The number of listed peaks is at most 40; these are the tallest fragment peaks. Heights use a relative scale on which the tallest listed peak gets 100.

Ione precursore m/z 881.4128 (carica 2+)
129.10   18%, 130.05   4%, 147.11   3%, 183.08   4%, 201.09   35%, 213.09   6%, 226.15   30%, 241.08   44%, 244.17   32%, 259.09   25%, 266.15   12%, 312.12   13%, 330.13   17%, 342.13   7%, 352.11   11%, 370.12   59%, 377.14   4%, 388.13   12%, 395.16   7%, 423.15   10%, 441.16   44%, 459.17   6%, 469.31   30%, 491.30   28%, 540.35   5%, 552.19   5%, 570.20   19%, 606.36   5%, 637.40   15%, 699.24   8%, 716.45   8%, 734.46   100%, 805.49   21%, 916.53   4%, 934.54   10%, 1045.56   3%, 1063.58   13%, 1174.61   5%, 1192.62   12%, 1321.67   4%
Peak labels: 147.11 (y1 +K) | 244.17 (y2 +P) | 469.31 (y4 +PK) | 540.35 (y5 +A) | 637.40 (y6 +P) | 734.46 (y7 +P) | 805.49 (y8 +A) | 934.54 (y9 +E) | 1063.58 (y10 +E) | 1192.62 (y11 +E) | 1321.67 (y12 +E) | 241.08 (b2 +[Gln->pyro-Glu]-QE) | 370.12 (b3 +E) | 441.16 (b4 +A) | 570.20 (b5 +E) | 699.24 (b6 +E) | 129.10 (y1-H2O) | 226.15 (y2-H2O) | 916.53 (y9-H2O) | 1045.56 (y10-H2O) | 1174.61 (y11-H2O) | 352.11 (b3-H2O) | 423.15 (b4-H2O) | 552.19 (b5-H2O) | 213.09 (a2) | 342.13 (a3) | 183.08 (internal-EA-H2O) | 201.09 (internal-EA) | 259.09 (internal-EE) | 266.15 (internal-APP) | 312.12 (internal-EEA-H2O) | 330.13 (internal-EEA) | 388.13 (internal-EEE) | 459.17 (internal-EEAE) | 491.30 (internal-PPAPK)
Likeliest peptide: [Gln->pyro-Glu]-QEEAEEEEAPPAPKPK (confidence 99%)
PTMs: cyclisation to pyroglutamate on the N-terminus
Molecular formula: C76H116N18O30
Precursor mass error: +0.3 ppm
Matched intensity: 96%
Bonds covered: 13 of 15
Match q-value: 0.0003
Measured neutral mass: 1760.811 Da
Residues whose order the peaks leave open: Q1-E2, P13-K14

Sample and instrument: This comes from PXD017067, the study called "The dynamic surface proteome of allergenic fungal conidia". Recorded for this sample: organism: Alternaria alternata; material: resting conidia. Enzyme used for proteolysis: trypsin. MS used: Q Exactive.